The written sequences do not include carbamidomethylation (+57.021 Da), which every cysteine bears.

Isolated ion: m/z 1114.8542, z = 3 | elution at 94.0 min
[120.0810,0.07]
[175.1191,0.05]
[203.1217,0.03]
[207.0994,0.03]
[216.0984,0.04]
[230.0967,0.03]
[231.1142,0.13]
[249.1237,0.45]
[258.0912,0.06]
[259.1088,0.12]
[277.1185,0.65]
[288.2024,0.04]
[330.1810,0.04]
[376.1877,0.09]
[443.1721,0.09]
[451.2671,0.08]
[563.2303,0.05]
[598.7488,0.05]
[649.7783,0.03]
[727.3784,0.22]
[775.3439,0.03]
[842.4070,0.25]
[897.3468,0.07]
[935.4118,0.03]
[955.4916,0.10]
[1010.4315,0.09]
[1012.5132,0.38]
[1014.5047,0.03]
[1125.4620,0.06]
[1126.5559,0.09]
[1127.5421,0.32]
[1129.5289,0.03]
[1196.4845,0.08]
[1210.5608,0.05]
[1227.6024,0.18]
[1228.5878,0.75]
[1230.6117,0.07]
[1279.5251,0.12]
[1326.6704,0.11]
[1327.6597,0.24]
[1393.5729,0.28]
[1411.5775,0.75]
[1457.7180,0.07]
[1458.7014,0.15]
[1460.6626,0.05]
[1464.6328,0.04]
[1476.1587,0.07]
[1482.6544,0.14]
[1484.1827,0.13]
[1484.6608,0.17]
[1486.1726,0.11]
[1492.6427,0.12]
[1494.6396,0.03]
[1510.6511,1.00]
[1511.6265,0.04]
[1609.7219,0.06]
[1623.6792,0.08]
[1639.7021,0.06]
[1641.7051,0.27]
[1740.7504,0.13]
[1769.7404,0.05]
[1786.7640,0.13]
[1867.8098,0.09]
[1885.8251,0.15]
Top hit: EFVPCGQWMHIDATNVMVTNGIDFEYLR, very high, 99%
PTMs: only the fixed ones
Elemental formula: C149H220N38O44S3
Monoisotopic mass: 3341.5308 Da
Share of listed intensity explained: 36%
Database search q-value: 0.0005
Source protein: Cytosol aminopeptidase (S-Lap1, Q9VSM6)
Protein positions: 499-526
Precursor neutral mass: 3341.541 Da
Residues whose order the peaks leave open: E1-F2, P4-N15, F24-E25
Annotation:
175.12,y1+
288.20,y2+
451.27,y3+
727.38,y5+
842.41,y6+
955.49,y7+
1012.51,y8+
1126.56,y9+
1227.60,y10+
1326.67,y11+
1457.72,y12+
1484.18,y25++
277.12,b2+
376.19,b3+
1786.76,b15+
1885.83,b16+
259.11,b2-H2O+
1769.74,b15-NH3+
249.12,a2+
443.17,int PCGQ
120.08,immonium F

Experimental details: The specimen is from Drosophila melanogaster. The digest was prepared with trypsin. Which instrument? Q Exactive.